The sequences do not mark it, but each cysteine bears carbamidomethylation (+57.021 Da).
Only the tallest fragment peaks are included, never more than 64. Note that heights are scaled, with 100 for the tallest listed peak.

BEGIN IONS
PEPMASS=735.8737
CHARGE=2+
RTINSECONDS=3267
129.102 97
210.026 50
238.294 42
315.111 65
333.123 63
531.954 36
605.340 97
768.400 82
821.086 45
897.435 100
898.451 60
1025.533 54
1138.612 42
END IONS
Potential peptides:
- CATLKEYPAVRY | good, 90%
Mods: only the fixed ones
Molecular formula: C66H103N17O19S
Calculated monoisotopic mass: 1469.7337 Da
Matched intensity: 60%
Bond coverage: 5 of 11
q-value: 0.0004
Protein match: Syntaxin-binding protein 1 (STXBP1, P61764)
Species: Homo sapiens
Neutral mass: 1469.733 Da
Peak identities: 315.111 -> b3-18; 333.123 -> b3; 605.340 -> y5; 768.400 -> y6; 897.435 -> y7; 1025.533 -> y8; 1138.612 -> y9

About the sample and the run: Organism: Homo sapiens. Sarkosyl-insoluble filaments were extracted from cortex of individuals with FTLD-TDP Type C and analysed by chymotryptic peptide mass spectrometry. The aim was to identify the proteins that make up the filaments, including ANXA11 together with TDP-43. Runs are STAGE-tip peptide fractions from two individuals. The sample: material: prefrontal cortex, sarkosyl-insoluble filament extract; clinical group: FTLD-TDP type C; extract: sarkosyl-insoluble, chymotrypsin digest; fraction: 5. Digestion protease: chymotrypsin. The peptide ions were fragmented by HCD; the mass spectrometer was Q Exactive Plus.